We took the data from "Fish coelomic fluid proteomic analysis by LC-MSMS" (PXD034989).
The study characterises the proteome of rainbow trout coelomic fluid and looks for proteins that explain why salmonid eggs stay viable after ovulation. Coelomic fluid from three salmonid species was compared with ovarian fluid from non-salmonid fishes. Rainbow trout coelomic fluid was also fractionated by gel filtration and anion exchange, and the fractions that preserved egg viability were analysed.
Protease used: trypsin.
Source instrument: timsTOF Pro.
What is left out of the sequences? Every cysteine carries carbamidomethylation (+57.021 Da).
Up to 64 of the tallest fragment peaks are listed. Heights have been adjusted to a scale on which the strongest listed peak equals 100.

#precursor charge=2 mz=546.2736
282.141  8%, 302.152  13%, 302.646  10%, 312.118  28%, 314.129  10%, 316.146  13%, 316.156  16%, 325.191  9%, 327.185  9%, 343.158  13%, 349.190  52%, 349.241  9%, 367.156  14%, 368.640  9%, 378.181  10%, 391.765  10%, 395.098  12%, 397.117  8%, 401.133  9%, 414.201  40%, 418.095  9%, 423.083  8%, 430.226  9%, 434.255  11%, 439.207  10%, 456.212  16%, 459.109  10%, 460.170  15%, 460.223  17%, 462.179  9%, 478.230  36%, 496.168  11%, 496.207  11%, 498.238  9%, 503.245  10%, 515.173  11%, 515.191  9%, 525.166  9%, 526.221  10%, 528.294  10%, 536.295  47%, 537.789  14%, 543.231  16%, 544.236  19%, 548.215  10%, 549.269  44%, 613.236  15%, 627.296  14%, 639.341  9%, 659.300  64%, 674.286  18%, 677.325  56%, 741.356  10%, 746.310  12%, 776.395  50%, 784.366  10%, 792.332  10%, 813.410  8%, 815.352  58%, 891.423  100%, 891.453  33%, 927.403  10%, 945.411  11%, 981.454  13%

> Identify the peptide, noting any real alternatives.
SIDVQAEMAK
Confidence in the match: 99%

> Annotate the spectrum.
ion	m/z
y8	891.42
y6	677.33
y3	349.19
y7	776.40
y5	549.27
y4	478.23
y4-18	460.22
int. DVQ	343.16
b3	316.15

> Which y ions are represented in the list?
y3, y4, y5, y6, y7 and y8.

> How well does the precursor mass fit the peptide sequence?
We calculate m/z 546.2737, so the error is -0.2 ppm.

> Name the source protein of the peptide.
Complement C4-B isoform X1 (c4b, A0A6P6R371, Carassius auratus), residues 659 to 668.